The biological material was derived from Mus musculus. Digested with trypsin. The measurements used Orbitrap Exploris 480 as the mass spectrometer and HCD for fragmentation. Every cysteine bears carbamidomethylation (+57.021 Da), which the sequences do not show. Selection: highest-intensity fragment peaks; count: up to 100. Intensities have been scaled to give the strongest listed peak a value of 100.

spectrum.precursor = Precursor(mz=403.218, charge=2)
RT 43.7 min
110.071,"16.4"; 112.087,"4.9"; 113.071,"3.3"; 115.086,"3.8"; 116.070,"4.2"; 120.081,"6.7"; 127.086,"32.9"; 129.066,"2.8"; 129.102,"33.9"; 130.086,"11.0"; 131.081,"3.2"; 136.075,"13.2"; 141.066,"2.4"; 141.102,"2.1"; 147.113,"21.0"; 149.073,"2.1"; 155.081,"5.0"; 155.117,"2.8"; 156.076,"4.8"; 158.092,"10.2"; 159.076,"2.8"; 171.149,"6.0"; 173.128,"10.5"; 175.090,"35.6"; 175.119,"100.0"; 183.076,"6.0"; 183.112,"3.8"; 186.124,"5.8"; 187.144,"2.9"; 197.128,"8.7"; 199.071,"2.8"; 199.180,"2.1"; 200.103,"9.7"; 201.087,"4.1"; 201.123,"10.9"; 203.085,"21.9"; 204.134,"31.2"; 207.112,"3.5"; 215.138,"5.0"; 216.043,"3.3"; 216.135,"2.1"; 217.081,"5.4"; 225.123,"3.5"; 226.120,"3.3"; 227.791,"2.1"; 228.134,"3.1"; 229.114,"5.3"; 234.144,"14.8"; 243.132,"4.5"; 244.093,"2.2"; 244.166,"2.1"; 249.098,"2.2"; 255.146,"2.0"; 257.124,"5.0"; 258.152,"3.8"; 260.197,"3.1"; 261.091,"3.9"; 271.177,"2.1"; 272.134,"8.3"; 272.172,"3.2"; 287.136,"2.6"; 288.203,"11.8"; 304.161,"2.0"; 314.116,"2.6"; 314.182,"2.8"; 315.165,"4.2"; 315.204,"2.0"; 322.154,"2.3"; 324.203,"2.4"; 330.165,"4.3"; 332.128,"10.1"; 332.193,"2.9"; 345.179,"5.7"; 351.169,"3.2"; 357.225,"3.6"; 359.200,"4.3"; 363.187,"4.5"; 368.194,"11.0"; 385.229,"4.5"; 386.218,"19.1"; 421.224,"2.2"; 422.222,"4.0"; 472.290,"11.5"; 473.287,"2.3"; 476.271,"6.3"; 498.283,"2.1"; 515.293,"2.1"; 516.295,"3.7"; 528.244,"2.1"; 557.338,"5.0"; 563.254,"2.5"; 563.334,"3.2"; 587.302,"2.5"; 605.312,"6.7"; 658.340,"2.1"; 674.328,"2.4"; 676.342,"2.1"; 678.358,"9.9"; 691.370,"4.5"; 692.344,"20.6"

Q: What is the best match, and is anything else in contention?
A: LSELESK
Assignment confidence: 0.99

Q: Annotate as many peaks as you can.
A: 129.102 y1-H2O; 130.086 y1-NH3; 147.113 y1; 173.128 a2; 183.112 b2-H2O; 201.123 b2; 216.135 y2-H2O; 234.144 y2; 330.165 b3; 345.179 y3-H2O; 363.187 y3; 476.271 y4; 587.302 y5-H2O; 605.312 y5; 674.328 y6-H2O; 692.344 y6

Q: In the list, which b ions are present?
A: b2 and b3.

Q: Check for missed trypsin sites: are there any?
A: None.